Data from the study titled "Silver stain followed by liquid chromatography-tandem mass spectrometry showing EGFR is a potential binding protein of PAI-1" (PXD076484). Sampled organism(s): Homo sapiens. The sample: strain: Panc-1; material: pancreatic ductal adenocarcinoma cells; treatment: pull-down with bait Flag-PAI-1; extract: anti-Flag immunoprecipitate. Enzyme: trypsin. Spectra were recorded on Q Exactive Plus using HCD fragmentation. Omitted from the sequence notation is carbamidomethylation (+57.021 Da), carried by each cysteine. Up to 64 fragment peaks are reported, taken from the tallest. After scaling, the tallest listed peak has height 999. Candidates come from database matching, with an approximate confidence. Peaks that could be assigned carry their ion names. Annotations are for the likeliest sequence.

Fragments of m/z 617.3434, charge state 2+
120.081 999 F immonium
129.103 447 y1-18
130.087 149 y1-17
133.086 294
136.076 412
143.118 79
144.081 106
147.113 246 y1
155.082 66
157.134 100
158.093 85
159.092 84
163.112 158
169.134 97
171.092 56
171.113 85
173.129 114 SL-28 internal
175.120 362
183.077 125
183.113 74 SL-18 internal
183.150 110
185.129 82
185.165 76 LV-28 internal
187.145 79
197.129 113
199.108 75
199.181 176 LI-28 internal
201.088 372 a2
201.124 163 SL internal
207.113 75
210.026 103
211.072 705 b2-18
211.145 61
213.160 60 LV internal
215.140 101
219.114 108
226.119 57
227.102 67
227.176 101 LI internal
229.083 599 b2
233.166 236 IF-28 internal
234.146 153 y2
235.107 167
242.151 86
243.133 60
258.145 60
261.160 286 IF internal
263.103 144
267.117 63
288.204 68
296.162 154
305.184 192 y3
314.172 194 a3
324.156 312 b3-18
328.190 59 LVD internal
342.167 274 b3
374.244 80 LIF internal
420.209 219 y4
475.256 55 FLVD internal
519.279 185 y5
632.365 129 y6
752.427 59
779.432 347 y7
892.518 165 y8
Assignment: [+26.0157]-DSLIFLVDASK
Conf.: 85%
Alternatives: anything else 15%
Theoretical neutral mass: 1232.6653 Da; Share of listed intensity explained: 64%; Protein's organism: Homo sapiens